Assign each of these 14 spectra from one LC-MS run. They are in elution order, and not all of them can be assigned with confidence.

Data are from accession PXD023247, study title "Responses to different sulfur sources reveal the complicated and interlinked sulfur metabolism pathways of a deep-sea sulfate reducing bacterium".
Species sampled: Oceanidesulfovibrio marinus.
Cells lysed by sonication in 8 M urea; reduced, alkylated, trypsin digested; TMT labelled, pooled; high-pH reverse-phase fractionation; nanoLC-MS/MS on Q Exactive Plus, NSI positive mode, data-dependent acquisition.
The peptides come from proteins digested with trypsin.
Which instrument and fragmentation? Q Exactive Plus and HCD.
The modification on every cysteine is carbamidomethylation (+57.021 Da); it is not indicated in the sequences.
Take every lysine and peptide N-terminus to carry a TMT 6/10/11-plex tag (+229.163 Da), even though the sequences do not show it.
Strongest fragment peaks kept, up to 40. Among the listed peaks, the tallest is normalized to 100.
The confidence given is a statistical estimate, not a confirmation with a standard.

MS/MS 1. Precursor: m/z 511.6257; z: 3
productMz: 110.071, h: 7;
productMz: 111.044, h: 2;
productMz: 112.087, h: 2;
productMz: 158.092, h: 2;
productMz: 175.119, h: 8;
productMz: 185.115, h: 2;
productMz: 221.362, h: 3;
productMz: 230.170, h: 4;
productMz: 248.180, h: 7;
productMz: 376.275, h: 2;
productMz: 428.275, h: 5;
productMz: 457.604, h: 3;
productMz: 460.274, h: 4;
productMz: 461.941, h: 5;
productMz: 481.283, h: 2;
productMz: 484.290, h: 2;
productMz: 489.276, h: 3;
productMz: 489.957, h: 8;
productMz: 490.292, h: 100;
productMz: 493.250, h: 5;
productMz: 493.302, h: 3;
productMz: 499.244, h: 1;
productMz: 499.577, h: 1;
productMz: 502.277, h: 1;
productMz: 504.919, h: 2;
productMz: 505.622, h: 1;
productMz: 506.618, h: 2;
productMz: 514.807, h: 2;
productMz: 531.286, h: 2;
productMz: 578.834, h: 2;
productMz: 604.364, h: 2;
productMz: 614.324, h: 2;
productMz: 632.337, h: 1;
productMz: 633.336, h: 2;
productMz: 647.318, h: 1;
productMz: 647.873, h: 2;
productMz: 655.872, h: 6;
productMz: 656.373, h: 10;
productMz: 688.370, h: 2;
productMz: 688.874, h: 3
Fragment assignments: 175.119 -> y(1), 614.324 -> y(6), 514.807 -> y(8)^2, 578.834 -> y(9)^2, 460.274 -> b(4)^2, 158.092 -> y(1)-NH3, 490.292 -> prec-CH4SO^3, 505.622 -> prec-H2O^3, 112.087 -> imm R-NH3, 230.170 -> intact tag
Best candidate: M(ox)QGKPPSASR (70%)

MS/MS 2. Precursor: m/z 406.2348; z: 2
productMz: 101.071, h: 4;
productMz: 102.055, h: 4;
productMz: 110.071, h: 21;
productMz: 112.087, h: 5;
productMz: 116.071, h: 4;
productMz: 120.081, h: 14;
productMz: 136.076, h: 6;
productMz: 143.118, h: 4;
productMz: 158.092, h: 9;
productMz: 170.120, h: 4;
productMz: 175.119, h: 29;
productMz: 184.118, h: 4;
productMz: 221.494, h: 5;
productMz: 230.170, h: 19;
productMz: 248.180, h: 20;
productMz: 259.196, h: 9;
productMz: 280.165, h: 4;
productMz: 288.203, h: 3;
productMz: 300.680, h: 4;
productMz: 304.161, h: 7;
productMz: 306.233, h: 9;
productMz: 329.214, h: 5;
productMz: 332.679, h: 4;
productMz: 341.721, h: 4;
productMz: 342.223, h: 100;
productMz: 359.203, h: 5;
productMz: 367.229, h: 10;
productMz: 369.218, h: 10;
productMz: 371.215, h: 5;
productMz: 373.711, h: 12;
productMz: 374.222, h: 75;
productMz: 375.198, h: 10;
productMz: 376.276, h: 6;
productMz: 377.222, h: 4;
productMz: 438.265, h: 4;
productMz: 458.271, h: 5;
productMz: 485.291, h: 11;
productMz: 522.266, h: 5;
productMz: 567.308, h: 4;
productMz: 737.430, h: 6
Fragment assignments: no ion series assigned
Best candidate: no peptide assigned

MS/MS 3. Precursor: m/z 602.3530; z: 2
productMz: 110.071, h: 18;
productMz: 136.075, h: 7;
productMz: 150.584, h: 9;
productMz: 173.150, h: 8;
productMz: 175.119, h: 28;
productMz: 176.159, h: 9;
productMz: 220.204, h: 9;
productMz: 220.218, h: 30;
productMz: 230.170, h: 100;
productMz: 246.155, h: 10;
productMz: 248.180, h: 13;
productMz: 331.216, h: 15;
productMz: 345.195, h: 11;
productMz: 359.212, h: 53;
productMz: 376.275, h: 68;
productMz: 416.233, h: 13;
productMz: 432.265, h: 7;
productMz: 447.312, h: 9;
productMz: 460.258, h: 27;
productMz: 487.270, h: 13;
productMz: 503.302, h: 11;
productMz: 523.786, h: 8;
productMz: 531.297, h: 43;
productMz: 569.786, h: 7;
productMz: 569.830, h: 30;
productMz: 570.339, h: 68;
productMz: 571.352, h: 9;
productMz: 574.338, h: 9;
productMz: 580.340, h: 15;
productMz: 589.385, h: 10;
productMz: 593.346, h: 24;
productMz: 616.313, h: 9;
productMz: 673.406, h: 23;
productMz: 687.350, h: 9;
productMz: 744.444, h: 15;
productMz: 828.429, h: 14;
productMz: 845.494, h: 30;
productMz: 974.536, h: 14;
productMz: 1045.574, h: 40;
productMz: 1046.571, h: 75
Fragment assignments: 376.275 -> y(1), 673.406 -> y(4), 744.444 -> y(5), 845.494 -> y(6), 359.212 -> b(1), 460.258 -> b(2), 531.297 -> b(3), 828.429 -> b(6), 331.216 -> a(1), 432.265 -> a(2), 503.302 -> a(3), 593.346 -> prec-H2O^2, 230.170 -> intact tag
Best candidate: ETAAPEK (50%)

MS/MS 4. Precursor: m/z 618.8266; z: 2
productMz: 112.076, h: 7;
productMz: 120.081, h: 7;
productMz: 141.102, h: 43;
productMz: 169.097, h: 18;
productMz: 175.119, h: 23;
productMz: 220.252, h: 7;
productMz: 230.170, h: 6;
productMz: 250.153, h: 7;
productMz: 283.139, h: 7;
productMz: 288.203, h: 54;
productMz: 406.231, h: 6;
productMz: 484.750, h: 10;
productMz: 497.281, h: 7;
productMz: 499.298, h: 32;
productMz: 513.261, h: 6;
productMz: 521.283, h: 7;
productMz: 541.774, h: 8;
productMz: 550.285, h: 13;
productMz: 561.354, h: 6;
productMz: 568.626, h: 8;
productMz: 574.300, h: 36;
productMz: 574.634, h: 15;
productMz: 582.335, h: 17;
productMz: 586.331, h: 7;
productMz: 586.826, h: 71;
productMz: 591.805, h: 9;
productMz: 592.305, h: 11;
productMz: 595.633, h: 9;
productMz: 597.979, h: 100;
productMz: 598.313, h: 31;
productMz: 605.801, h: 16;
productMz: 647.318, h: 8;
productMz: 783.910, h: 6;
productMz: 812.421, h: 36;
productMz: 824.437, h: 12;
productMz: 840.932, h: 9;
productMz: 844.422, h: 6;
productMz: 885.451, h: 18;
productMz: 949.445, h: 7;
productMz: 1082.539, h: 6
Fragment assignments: no ion series assigned
Best candidate: unidentified

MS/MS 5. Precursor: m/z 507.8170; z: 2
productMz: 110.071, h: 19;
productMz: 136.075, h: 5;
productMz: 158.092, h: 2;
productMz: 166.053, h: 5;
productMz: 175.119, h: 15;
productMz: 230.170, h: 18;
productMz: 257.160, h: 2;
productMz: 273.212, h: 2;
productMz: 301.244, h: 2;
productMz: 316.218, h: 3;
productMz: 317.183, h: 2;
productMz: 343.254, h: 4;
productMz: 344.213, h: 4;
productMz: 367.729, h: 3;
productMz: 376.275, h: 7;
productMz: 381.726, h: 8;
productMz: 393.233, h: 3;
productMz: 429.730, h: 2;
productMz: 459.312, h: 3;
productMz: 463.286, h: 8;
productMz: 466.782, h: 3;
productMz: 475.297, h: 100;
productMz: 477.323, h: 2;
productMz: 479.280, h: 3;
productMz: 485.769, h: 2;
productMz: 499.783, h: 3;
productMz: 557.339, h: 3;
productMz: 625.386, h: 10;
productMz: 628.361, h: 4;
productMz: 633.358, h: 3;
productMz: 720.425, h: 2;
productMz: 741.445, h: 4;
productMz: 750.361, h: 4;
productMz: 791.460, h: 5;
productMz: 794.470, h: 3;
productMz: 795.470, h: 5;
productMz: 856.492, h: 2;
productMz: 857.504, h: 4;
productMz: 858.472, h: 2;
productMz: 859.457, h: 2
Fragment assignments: 175.119 -> y(1), 628.361 -> b(4), 741.445 -> b(5), 158.092 -> y(1)-NH3, 257.160 -> y(2)-NH3, 301.244 -> a(1), 230.170 -> intact tag
Best candidate: VNNALVR (65%)

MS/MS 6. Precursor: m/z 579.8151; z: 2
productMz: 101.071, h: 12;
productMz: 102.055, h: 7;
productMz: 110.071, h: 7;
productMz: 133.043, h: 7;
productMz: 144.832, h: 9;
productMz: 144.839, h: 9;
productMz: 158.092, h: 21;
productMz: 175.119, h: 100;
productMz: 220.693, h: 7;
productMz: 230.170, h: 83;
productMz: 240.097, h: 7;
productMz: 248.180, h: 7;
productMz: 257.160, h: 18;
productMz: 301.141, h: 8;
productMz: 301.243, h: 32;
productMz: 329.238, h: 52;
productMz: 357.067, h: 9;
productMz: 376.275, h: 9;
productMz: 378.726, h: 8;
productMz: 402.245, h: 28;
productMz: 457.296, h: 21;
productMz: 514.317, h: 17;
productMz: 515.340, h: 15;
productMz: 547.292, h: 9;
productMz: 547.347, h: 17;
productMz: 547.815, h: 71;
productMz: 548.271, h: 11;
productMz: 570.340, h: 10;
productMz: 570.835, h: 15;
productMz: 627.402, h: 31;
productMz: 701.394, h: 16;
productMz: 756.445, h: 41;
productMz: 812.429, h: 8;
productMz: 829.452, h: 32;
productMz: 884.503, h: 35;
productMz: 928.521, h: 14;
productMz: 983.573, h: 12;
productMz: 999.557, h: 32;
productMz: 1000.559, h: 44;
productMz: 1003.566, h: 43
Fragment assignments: no ion series assigned
Best candidate: no peptide assigned

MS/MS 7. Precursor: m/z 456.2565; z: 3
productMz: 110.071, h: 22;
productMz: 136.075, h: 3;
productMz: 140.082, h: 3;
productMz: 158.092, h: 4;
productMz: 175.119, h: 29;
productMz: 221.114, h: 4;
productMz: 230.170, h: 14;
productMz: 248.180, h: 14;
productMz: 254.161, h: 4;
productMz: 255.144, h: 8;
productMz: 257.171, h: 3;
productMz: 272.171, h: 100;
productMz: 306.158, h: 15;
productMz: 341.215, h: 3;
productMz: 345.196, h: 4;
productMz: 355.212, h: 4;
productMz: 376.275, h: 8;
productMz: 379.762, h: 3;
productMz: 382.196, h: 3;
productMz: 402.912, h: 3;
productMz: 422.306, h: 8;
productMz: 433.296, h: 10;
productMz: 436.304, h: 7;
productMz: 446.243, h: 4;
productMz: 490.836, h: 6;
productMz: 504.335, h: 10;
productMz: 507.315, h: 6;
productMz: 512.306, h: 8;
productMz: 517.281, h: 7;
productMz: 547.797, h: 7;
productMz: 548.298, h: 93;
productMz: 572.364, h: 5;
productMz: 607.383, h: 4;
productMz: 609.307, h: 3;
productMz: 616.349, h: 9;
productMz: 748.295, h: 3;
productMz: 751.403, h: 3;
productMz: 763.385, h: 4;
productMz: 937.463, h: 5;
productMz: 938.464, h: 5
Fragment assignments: 175.119 -> y(1), 272.171 -> y(2), 345.196 -> b(1), 548.298 -> b(5)^2, 158.092 -> y(1)-NH3, 254.161 -> y(2)-H2O, 255.144 -> y(2)-NH3, 751.403 -> internal MFKD, 230.170 -> intact tag
Best candidate: DMFKDPR (45%)
Probably co-isolated: ATDVM(ox)VAGK, 3+, precursor 455.93. Ions: 376.275 -> y(1), 433.296 -> y(2), 504.335 -> y(3), 517.281 -> b(3), 616.349 -> b(4), 763.385 -> b(5)

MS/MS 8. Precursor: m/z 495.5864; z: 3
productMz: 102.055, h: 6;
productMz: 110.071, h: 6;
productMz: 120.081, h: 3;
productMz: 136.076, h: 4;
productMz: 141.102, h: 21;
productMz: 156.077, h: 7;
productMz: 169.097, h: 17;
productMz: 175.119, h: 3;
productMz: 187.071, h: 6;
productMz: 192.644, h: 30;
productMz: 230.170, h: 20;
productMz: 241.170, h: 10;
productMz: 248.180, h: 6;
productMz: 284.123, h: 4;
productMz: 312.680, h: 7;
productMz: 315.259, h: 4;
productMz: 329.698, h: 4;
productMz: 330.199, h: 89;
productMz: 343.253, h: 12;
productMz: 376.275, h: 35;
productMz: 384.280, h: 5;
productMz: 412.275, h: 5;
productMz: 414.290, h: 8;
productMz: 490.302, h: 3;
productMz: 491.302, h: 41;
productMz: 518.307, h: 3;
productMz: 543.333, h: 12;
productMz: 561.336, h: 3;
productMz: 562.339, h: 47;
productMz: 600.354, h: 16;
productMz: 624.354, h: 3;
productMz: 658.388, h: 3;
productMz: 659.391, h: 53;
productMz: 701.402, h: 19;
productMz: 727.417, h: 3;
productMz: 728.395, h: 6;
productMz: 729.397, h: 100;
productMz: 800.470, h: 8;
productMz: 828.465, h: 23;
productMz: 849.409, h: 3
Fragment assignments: no ion series assigned
Best candidate: not identified
A peptide near this m/z would explain some peaks: IAEGEVPADK, 3+, precursor 496.29. Ions: 376.275 -> y(1), 414.290 -> b(2), 491.302 -> y(2), 543.333 -> b(3), 562.339 -> y(3), 600.354 -> b(4), 659.391 -> y(4), 729.397 -> b(5), 828.465 -> b(6)

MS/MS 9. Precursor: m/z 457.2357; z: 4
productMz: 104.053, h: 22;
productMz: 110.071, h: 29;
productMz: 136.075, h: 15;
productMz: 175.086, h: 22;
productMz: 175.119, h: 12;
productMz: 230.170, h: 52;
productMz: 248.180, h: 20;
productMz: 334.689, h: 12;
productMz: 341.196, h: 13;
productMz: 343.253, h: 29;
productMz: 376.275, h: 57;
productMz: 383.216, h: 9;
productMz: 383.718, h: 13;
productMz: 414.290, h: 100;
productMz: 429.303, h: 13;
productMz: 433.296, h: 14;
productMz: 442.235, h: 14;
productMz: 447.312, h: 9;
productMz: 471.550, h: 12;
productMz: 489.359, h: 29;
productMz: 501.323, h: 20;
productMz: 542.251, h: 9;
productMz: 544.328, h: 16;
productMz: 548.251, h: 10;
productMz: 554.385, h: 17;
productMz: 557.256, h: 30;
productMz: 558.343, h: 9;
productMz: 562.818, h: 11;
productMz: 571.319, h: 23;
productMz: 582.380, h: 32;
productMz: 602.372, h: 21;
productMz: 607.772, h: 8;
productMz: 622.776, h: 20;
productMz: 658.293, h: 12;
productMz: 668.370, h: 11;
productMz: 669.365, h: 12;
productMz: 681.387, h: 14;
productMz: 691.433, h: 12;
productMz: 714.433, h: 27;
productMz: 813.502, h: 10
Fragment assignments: no ion series assigned
Best candidate: no reliable match

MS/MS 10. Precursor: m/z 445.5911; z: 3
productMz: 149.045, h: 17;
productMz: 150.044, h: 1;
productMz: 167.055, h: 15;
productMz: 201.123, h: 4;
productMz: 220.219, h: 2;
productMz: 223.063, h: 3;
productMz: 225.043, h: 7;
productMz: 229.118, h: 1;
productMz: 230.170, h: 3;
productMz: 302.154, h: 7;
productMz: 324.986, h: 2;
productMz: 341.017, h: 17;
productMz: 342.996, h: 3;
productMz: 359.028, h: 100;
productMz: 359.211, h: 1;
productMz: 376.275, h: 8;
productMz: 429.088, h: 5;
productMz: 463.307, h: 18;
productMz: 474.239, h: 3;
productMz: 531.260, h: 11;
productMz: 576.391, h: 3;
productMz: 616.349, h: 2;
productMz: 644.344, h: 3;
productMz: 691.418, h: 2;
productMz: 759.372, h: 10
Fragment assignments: 376.275 -> y(1), 463.307 -> y(2), 576.391 -> y(3), 359.211 -> b(1), 759.372 -> b(5), 230.170 -> intact tag
Best candidate: EEAEALSK (80%)

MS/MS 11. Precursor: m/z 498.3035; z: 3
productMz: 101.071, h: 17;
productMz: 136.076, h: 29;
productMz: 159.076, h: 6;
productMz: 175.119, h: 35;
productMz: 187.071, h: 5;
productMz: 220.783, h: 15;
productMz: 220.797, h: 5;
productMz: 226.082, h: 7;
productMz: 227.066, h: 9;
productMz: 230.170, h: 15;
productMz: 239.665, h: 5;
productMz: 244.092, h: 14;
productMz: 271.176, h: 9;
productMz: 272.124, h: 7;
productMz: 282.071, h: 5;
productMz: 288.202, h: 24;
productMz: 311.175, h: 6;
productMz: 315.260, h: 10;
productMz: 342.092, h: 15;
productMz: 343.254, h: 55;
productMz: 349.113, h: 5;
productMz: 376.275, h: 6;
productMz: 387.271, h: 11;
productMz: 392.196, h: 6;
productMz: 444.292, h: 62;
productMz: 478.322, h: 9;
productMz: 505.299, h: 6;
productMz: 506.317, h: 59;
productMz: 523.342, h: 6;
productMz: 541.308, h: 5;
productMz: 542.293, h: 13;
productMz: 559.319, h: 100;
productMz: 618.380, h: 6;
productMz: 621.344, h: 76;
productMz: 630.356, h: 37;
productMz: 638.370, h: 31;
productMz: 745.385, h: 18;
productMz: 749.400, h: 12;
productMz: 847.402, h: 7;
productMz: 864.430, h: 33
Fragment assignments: no ion series assigned
Best candidate: no confident match

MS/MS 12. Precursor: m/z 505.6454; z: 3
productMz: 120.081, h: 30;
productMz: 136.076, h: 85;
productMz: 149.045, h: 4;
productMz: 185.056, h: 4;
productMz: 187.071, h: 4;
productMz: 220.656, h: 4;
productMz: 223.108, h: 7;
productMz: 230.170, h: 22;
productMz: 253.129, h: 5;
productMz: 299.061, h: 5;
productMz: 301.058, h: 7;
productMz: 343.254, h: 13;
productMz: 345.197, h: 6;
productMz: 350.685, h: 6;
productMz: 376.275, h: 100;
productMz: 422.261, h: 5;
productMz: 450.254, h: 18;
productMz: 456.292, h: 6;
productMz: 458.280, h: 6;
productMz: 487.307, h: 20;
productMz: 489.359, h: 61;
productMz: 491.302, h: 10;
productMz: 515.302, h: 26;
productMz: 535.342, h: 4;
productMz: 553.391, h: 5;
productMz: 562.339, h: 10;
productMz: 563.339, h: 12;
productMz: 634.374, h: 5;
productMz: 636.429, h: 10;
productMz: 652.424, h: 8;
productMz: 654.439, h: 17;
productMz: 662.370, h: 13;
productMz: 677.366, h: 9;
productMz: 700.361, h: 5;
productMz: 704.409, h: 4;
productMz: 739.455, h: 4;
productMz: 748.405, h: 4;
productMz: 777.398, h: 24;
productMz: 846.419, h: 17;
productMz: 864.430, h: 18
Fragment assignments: 376.275 -> y(1), 491.302 -> y(2), 562.339 -> y(3), 677.366 -> y(4), 748.405 -> y(5), 343.254 -> b(1), 553.391 -> b(3), 654.439 -> b(4), 636.429 -> b(4)-H2O, 230.170 -> intact tag
Best candidate: IPLTIADADK (99%)
Calculated monoisotopic mass: 1513.9121 Da
Matched intensity: 32%
Source protein: NADPH-dependent glutamate synthase (gltA, A0ABX6NG49)
Probably co-isolated: DLGFDSYLK, 3+, precursor 505.95. Ions: 458.280 -> b(2), 489.359 -> y(2), 515.302 -> b(3), 652.424 -> y(3), 662.370 -> b(4), 739.455 -> y(4), 777.398 -> b(5), 864.430 -> b(6)

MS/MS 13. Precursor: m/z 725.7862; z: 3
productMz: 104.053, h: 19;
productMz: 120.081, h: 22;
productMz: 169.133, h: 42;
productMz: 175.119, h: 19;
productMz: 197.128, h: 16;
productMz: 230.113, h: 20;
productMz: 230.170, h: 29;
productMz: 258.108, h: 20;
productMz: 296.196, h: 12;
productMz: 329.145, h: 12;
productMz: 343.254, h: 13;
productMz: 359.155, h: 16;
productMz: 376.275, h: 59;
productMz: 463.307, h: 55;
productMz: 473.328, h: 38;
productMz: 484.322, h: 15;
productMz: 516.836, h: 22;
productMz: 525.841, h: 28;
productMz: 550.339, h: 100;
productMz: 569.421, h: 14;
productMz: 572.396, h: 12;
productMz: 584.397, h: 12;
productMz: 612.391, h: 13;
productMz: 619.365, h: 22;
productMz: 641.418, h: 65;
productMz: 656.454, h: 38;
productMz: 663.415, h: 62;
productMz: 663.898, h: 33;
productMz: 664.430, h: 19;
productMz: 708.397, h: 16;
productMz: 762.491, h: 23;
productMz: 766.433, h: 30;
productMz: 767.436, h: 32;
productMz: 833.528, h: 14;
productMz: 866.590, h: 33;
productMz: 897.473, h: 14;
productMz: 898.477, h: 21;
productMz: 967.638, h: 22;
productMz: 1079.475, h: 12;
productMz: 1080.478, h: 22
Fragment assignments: no ion series assigned
Best candidate: no confident match

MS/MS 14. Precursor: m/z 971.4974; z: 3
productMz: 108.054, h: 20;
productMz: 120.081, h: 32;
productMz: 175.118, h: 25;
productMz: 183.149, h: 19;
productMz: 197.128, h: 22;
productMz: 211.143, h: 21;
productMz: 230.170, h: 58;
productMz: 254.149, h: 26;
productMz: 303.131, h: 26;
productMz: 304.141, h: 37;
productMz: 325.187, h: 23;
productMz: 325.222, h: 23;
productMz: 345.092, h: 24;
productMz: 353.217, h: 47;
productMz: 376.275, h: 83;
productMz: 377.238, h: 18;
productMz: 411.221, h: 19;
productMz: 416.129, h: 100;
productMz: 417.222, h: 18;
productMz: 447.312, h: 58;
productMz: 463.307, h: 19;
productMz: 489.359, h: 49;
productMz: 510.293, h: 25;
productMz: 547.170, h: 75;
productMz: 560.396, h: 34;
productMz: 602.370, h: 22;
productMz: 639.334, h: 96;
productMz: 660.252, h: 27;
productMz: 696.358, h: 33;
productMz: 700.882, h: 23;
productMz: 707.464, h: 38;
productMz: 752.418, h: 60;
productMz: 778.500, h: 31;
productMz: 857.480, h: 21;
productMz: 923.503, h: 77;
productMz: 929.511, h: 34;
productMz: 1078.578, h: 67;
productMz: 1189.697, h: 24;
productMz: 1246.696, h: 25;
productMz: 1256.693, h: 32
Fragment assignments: no ion series assigned
Best candidate: unassigned